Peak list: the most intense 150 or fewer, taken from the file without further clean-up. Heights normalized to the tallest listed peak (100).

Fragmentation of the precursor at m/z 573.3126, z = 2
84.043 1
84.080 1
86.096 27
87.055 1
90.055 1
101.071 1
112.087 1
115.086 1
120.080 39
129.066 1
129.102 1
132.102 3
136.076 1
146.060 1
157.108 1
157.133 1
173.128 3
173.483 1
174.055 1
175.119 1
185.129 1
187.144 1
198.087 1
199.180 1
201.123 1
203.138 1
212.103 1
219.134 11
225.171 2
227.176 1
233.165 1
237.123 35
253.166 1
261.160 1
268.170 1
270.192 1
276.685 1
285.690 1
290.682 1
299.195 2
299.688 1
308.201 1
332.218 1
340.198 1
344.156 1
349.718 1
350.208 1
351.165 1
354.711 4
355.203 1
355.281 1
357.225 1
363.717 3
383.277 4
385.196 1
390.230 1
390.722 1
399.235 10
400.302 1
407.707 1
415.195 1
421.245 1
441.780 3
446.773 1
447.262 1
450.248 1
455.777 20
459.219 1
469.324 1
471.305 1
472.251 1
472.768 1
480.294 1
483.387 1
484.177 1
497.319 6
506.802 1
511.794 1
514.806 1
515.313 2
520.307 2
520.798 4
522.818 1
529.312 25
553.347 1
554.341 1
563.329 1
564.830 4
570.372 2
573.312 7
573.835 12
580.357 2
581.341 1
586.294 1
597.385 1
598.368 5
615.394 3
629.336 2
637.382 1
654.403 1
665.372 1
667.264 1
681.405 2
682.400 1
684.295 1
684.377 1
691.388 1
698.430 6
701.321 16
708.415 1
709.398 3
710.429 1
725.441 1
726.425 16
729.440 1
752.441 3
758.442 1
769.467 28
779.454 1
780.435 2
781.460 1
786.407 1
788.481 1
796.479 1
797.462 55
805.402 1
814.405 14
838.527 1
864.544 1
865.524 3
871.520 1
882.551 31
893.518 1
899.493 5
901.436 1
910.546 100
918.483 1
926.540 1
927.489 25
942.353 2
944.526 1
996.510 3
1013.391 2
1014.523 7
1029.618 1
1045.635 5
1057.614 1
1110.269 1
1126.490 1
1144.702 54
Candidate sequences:
1. SLRDNDLISL (confidence 99%)
Elemental formula: C48H84N14O18
Theoretical neutral mass: 1144.6088 Da
Matched intensity: 19%
Bonds covered: 8 of 9
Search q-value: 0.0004
Protein: Ras suppressor protein 1 (RSU1, Q15404)
Measured neutral mass: 1144.611 Da
Order taken from the database: S1-L2
Assignments: immonium L/I 86.096, immonium N 87.055, immonium R-NH3 112.087, y1 132.102, a2 173.128, b2 201.123, y2 219.134, y3 332.218, b3-NH3 340.198, b6^2 351.165, b3 357.225, b7^2 407.707, b4 472.251, prec^2 573.312, b5 586.294, b6-NH3 684.295, b6 701.321, a7 786.407, b7 814.405, a8 899.493, b8 927.489, b9-H2O 996.510, b9 1014.523
Probably mixed in: RLINTQAIFA/2 at m/z 573.84, with y1 90.055, y2 237.123, b2 270.192, y3 350.208, b3 383.277, y4 421.245, b4 497.319, b5 598.368, b6 726.425, b7 797.462, b8 910.546, b9 1057.614

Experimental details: Biological source: Homo sapiens. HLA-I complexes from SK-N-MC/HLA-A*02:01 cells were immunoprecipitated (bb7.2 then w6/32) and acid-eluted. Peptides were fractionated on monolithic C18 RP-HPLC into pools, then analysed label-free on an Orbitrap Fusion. Prep note: protease digestion skipped. Instrument for these spectra: Orbitrap Fusion.